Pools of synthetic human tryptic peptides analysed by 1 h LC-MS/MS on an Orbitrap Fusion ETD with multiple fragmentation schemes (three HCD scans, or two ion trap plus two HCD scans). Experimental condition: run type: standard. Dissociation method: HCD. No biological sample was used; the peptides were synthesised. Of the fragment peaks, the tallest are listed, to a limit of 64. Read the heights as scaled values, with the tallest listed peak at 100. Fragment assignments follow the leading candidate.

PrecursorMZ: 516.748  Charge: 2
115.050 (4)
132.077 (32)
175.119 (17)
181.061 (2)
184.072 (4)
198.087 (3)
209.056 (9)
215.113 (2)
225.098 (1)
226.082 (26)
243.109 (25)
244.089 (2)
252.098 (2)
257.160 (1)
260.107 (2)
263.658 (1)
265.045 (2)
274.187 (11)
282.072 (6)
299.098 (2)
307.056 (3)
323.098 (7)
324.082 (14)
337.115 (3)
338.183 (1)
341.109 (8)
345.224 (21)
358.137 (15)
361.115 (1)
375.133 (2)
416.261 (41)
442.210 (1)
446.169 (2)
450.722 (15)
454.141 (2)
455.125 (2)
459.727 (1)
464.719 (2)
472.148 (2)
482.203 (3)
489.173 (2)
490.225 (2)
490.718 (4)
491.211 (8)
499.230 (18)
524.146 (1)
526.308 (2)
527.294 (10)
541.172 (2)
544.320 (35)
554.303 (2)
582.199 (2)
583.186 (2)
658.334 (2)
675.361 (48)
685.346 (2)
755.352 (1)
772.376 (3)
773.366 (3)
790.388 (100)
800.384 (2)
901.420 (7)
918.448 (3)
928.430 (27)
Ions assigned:
ion	m/z
y1+ +R	175.119
y2+ +V	274.187
y3+ +A	345.224
y4+ +A	416.261
y5+ +Q	544.320
y6+ +M	675.361
y6++	338.183
y7+ +D	790.388
y8+ +Q	918.448
y8++	459.727
b2+ +NQ	243.109
b3+ +D	358.137
b4+ +M	489.173
y2-NH3+	257.160
y5-NH3+	527.294
y6-NH3+	658.334
y7-H2O+	772.376
y7-NH3+	773.366
y8-NH3+	901.420
y8-H2O++	450.722
b2-H2O+	225.098
b2-NH3+	226.082
b3-NH3+	341.109
b4-NH3+	472.148
a2+	215.113
int MQ	260.107
int QDM	375.133
int DMQA	446.169
Possible peptides:
* NQDMQAAVR (99%)
Modifications: none; Observed mass: 1031.481 Da